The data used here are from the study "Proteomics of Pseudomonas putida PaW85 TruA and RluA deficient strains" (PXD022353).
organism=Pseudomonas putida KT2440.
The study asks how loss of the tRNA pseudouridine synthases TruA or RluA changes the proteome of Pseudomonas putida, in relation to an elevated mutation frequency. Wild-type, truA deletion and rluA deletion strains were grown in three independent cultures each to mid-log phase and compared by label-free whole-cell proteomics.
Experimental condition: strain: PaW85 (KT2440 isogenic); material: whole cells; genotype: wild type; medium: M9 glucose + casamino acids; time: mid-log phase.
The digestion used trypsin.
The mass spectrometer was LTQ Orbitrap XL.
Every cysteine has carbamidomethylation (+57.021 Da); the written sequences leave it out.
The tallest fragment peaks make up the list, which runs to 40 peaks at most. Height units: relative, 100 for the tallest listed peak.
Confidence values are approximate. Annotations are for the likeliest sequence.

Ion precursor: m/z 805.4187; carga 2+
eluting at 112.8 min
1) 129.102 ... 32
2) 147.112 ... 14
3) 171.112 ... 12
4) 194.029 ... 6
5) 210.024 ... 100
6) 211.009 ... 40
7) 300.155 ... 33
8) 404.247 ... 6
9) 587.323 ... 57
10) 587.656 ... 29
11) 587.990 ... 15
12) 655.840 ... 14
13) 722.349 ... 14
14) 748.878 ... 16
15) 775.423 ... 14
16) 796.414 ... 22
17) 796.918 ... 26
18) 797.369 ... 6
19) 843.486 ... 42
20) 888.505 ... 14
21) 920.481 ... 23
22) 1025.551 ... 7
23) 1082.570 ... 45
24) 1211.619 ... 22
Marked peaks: 1082.570: y10; 300.155: b3; 129.102: y1-18; 796.918: prec-17(2+); 1211.619: y11; 796.414: prec-18(2+); 748.878: y14(2+); 775.423: y7; 888.505: y8; 147.112: y1; 655.840: y12(2+); 722.349: b7; 171.112: b2; 1025.551: y9; 404.247: y4
Top hit: IGEVEGHIEEIGTVK
Probability correct: 90%
Modified residues: none
Calculated monoisotopic mass: 1608.8359 Da
Precursor error: -8.1 ppm
Bond coverage: 10 of 14
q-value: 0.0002
Protein match: Small-conductance mechanosensitive channel (cmpX, Q88L48)
Precursor neutral mass: 1608.823 Da
Residues the ladder does not order: E9-I11, G12-V14